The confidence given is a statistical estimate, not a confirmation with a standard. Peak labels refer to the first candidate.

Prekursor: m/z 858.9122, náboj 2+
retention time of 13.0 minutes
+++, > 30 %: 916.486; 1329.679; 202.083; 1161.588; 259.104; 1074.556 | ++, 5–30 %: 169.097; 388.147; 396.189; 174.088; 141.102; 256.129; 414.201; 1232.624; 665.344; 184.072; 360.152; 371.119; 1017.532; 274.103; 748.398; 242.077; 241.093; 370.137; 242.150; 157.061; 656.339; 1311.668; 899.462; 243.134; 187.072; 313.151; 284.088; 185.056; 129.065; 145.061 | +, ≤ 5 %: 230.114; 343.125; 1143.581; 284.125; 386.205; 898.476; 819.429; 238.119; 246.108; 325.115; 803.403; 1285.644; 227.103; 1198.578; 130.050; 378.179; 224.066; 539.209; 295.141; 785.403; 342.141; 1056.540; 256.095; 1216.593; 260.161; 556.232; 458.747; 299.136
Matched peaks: [(129.065, "int AG"), (141.102, "int PA-CO"), (145.061, "int SG"), (169.097, "int PA"), (174.088, "a2"), (184.072, "b2-H2O"), (185.056, "b2-NH3"), (187.072, "int GE"), (202.083, "b2"), (227.103, "int EP"), (230.114, "int TQ"), (238.119, "int PAS-H2O"), (241.093, "b3-H2O"), (242.077, "b3-NH3"), (242.150, "y2-H2O"), (243.134, "y2-NH3"), (246.108, "int SGT"), (256.095, "int SGE-H2O"), (256.129, "int PAS"), (259.104, "b3"), (260.161, "y2"), (274.103, "int SGE"), (284.125, "int GEP"), (313.151, "int PASG"), (360.152, "a4"), (370.137, "b4-H2O"), (371.119, "b4-NH3"), (388.147, "b4"), (414.201, "int PASGT"), (458.747, "y9^2+"), (539.209, "b6-NH3"), (556.232, "b6"), (656.339, "y14-H2O^2+"), (665.344, "y14^2+"), (748.398, "y7"), (819.429, "y8"), (898.476, "y9-H2O"), (899.462, "y9-NH3"), (916.486, "y9"), (1017.532, "y10"), (1056.540, "y11-H2O"), (1074.556, "y11"), (1143.581, "y12-H2O"), (1161.588, "y12"), (1232.624, "y13"), (1311.668, "y14-H2O"), (1329.679, "y14")]
Match: NSGEPASGTPAGRSSTQL 99%
Molecular formula: C68H113N23O29 | Calculated mass: 1715.8075 Da | Error: +1.4 ppm | Bonds covered: 11 of 17 | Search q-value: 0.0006 | Organism: Nitrospira moscoviensis | Precursor neutral mass: 1715.810 Da

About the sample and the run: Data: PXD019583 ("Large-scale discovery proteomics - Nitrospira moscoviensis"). Sample organism: Nitrospira moscoviensis. Soluble proteins: bead/sonication lysis, TCA precipitation, urea, DTT/IAM, trypsin, high pH RP fractionation (8 fractions). Membranes: French press, ultracentrifugation, DDM solubilisation, LysC/trypsin/chymotrypsin digests, Oasis HLB. Nano-LC DDA on Q Exactive Plus, duplicate injections. Recorded for this sample: strain: M-1; genome: NZ_CP011801.1; material: cells; medium: NOB mineral salts medium with nitrite; setting: membrane bioreactor, steady state; extract: membrane protein fraction (DDM solubilised). Proteins were cut into peptides with chymotrypsin.